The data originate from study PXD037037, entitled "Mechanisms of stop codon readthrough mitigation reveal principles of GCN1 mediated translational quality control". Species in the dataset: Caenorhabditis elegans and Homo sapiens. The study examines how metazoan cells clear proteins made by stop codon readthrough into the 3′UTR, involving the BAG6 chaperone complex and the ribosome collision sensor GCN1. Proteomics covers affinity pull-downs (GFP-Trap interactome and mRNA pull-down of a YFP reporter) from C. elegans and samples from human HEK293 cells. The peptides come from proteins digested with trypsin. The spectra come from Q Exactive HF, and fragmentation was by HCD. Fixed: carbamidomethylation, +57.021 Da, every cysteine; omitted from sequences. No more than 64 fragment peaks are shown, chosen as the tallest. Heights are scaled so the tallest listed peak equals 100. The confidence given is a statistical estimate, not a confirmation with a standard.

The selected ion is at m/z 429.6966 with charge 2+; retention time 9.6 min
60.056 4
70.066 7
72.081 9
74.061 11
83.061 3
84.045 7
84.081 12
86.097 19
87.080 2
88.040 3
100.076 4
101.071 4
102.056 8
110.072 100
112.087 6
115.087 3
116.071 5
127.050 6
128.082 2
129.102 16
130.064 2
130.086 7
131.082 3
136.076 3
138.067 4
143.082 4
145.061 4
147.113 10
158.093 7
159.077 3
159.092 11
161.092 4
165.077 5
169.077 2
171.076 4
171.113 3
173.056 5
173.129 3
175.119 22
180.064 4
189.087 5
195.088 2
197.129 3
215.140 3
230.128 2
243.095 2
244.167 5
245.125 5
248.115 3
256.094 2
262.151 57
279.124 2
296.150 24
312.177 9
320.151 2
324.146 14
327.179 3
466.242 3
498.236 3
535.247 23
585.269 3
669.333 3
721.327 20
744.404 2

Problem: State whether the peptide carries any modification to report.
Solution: Nope.

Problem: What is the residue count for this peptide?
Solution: Number of residues: 7.

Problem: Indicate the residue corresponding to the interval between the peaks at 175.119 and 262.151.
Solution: Between the peaks lies a gap of 87.032, matching serine (S), for which the residue mass is 87.032.

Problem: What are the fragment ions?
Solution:
y1 +R 175.12
y2 +S 262.15
y5 +ASD 535.25
y6 +W 721.33
b2 +HW 324.15
y1-17 158.09
y2-17 245.13
a2 296.15
internal AS-28 131.08
internal AS 159.08
Imm-D 88.04
Imm-H 110.07
Imm-R-17 112.09
Imm-W 159.09

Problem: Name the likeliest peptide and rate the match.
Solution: HWASDSR
Confidence in the match: probable
Alternatives: none in contention

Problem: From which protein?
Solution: Guanine nucleotide-binding protein subunit beta-1 (gpb-1, P17343, Caenorhabditis elegans), residues 62 to 68.